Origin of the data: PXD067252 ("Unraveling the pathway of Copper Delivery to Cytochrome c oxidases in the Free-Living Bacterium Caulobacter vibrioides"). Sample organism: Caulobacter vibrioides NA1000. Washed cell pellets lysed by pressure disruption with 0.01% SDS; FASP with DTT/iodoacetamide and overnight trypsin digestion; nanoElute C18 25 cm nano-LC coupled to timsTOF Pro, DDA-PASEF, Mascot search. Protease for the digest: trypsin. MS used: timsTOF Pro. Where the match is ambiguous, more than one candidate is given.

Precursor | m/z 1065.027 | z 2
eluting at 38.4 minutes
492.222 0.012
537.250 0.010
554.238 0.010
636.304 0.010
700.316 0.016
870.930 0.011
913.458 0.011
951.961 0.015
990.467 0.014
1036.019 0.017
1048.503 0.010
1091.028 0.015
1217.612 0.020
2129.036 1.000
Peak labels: y4+ 492.222 | y10+ 990.467 | y13+ +GGI 1217.612 | b7+ 700.316 | precursor+ 2129.036
Shortlist:
* YLGGHGDLVGGIAAGGIEDMAR: low, 60%
Neutral mass: 2128.039 Da